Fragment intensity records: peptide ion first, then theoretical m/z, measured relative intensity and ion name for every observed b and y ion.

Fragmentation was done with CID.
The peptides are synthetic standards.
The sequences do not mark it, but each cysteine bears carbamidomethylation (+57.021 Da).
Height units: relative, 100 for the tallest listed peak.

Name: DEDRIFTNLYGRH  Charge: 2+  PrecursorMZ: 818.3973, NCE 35
312.178	2 (y2)
360.104	2 (b3)
369.199	2 (y3)
496.228	2 (b8(2+))
504.257	4 (y8(2+))
516.205	10 (b4)
532.263	6 (y4)
560.799	2 (y9(2+))
629.289	10 (b5)
634.301	2 (b10(2+))
638.849	81 (y10(2+))
645.347	4 (y5)
662.812	5 (b11(2+))
696.363	100 (y11(2+))
740.863	92 (b12(2+))
759.390	18 (y6)
760.884	98 (y12(2+))
776.357	23 (b6)
860.437	8 (y7)
877.405	3 (b7)
991.448	8 (b8)
1007.506	14 (y8)
1104.532	9 (b9)
1120.590	11 (y9)
1267.595	6 (b10)
1324.617	5 (b11)
1480.718	7 (b12)

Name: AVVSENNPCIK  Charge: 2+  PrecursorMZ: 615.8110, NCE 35
260.197	2 (y2)
270.181	11 (b3)
357.213	4 (b4)
420.228	3 (y3)
437.708	1 (y7(2+))
481.224	6 (y8(2+))
486.256	7 (b5)
517.280	50 (y4)
530.758	100 (y9(2+))
580.292	3 (y10(2+))
600.299	5 (b6)
631.323	13 (y5)
714.342	20 (b7)
745.366	30 (y6)
811.394	1 (b8)
874.409	15 (y7)
961.441	56 (y8)
971.425	2 (b9)
1060.509	17 (y9)
1084.509	23 (b10)

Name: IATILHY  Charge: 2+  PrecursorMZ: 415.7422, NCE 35
182.081	7 (y1)
185.128	42 (b2)
286.176	6 (b3)
319.140	3 (y2)
323.682	13 (y5(2+))
325.205	3 (b6(2+))
359.200	2 (y6(2+))
399.260	9 (b4)
432.224	11 (y3)
512.344	2 (b5)
545.308	10 (y4)
646.356	100 (y5)
649.403	8 (b6)
717.393	15 (y6)

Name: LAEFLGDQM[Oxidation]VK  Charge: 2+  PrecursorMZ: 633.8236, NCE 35
185.128	2 (b2)
246.181	2 (y2)
314.171	7 (b3)
393.217	5 (y3)
403.707	3 (y7(2+))
461.239	20 (b4)
477.242	1 (y8(2+))
521.275	9 (y4)
541.763	18 (y9(2+))
574.324	43 (b5)
577.282	4 (y10(2+))
693.324	100 (y6)
746.372	5 (b7)
806.408	31 (y7)
874.430	4 (b8)
953.476	21 (y8)
1021.466	4 (b9)
1082.519	10 (y9)
1120.534	13 (b10)

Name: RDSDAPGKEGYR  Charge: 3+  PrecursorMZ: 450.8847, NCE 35
175.119	3 (y1)
272.135	2 (b2)
326.674	5 (y5(2+))
338.182	2 (y2)
355.185	3 (y6(2+))
395.204	20 (y3)
403.711	46 (y7(2+))
414.204	2 (b8(2+))
439.230	100 (y8(2+))
474.194	75 (b4)
478.725	7 (b9(2+))
507.236	2 (b10(2+))
524.246	34 (y4)
540.259	3 (y10(2+))
545.231	44 (b5)
597.773	4 (y11(2+))
652.341	4 (y5)
699.306	12 (b7)
709.363	11 (y6)
806.416	3 (y7)
827.401	2 (b8)

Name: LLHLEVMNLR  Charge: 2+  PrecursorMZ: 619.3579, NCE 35
288.203	2 (y2)
364.234	16 (b3)
402.246	11 (y3)
475.760	2 (b8(2+))
477.318	8 (b4)
506.274	100 (y8(2+))
532.302	4 (b9(2+))
533.286	8 (y4)
562.816	8 (y9(2+))
606.361	13 (b5)
632.355	10 (y5)
705.429	5 (b6)
761.397	26 (y6)
836.470	4 (b7)
874.482	26 (y7)
950.513	1 (b8)
1011.540	5 (y8)
1063.597	2 (b9)